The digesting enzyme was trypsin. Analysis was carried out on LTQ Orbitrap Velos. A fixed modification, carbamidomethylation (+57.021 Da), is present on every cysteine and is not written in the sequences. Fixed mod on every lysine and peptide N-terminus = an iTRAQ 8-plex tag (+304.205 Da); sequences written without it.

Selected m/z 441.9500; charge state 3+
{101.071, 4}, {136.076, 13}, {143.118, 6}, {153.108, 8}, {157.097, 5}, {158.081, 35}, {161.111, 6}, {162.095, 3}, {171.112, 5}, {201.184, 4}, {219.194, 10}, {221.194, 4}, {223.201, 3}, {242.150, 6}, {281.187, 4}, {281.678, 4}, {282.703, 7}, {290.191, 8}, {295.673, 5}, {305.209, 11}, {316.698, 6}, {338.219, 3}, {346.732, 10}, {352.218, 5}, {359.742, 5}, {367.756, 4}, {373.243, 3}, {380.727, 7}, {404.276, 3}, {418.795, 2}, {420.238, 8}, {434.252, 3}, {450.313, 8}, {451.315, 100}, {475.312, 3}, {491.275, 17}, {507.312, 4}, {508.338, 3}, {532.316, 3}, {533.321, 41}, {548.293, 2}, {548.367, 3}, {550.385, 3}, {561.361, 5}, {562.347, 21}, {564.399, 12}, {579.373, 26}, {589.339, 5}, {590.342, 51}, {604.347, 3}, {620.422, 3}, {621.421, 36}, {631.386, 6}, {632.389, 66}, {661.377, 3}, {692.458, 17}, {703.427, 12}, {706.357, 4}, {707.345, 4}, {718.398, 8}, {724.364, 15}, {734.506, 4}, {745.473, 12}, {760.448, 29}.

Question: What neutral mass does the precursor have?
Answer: 1322.828 Da, which is the difference m/z − 1.00728 multiplied by 3.

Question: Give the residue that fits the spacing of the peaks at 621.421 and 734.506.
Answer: Gap: 113.085 | Match: leucine or isoleucine (L/I) | Residue mass: 113.084

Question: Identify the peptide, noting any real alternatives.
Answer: DGLLGLK - 95%

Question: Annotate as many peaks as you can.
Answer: y1+ = 451.315, b3+ = 590.342, y3+ = 621.421, b5+ = 760.448, a3+ = 562.347, y2+ = 564.399, b4+ = 703.427, tag ion = 305.209, b1+ = 420.238, y2++ = 282.703, y4+ = 734.506, y4++ = 367.756